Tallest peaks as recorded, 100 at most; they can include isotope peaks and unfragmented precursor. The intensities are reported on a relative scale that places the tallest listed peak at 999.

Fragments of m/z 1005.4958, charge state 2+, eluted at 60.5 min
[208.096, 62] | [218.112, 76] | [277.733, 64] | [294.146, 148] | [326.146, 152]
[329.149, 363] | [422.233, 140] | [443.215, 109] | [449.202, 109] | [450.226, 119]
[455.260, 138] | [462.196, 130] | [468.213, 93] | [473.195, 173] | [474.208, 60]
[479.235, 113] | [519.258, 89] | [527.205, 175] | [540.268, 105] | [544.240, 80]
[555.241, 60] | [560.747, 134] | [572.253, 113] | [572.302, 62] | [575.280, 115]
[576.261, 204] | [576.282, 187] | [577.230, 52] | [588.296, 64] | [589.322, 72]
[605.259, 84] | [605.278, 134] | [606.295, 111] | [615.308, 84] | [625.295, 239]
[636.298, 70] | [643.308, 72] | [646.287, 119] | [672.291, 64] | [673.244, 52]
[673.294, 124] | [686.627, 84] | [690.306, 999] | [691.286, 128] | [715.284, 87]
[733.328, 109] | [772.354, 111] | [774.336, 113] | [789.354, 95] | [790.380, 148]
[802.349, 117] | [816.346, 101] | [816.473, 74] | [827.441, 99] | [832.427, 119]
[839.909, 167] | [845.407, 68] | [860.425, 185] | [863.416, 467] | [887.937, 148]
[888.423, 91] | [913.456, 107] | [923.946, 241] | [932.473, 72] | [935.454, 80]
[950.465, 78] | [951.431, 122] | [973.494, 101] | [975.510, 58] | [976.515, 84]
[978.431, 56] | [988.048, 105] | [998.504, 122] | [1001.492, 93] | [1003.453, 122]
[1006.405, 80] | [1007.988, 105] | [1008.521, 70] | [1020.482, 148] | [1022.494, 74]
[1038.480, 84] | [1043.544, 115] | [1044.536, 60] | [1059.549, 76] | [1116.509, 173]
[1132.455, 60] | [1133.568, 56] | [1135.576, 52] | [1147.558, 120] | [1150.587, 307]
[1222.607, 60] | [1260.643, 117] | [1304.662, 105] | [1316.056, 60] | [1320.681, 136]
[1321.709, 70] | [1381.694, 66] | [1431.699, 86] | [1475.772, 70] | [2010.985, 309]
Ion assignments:
y6 690.306
b8 863.416
y3-H2O 329.149
b11 1150.587
y5 576.261
y8 860.425
b10-NH3 1020.482
b13 1320.681
y11 1147.558
b6-NH3 646.287
y12 1260.643
b5 606.295
y7-NH3 772.354
b7-NH3 733.328
y9 973.494
b4 519.258
b9 950.465
y2 218.112
b8-H2O 845.407
y6-H2O 672.291
b11-NH3 1133.568
Top candidate: LQYNSGSISSLAVNQTEAQ
P(correct): 0.99
Alternatives: none found
Modifications: none; Molecular formula: C84H136N24O33; Precursor error: +3.4 ppm; Explained intensity: 33%; Backbone bonds with an ion: 10 of 18; Stretches of unproven order: L1-N4, G6-S7, A12-V13, Q15-E17, A18-Q19

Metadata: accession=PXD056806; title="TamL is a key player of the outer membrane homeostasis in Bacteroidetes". This one is from Flavobacterium johnsoniae. Recorded for this sample: medium: CYE medium. Proteins were cut into peptides with trypsin. Mass spectrometer used: timsTOF Pro.